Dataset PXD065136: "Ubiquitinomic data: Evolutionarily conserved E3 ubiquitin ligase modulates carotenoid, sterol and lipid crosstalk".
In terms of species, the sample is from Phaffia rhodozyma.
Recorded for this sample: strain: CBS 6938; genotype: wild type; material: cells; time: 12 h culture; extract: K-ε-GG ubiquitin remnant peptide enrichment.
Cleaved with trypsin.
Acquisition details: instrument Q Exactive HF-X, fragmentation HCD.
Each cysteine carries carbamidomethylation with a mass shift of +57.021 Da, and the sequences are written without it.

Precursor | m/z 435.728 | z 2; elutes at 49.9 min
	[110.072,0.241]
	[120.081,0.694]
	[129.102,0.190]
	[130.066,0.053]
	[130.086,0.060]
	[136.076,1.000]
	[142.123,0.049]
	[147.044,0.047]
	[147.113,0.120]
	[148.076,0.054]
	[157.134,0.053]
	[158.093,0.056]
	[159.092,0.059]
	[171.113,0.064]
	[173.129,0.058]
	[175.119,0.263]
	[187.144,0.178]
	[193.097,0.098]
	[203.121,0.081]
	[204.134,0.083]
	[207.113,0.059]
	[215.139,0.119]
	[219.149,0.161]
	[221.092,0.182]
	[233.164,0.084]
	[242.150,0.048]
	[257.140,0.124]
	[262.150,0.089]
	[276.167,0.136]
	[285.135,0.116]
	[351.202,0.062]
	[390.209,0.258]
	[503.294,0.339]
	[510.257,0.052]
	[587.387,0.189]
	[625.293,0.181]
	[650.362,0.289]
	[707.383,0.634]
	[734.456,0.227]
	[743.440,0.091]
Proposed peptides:
  YGFLQSR 0.99
PTMs: none; Formula: C40H59N11O11; Taxon: Phaffia rhodozyma; Precursor neutral mass: 869.441 Da
What each peak is: Y immonium = 136.076 | F immonium = 120.081 | y6 = 707.383 | y4 = 503.294 | y5 = 650.362 | y1 = 175.119 | y3 = 390.209 | b2 = 221.092 | a2 = 193.097 | y2 = 262.150 | y1-17 = 158.093 | int(LQ) = 242.150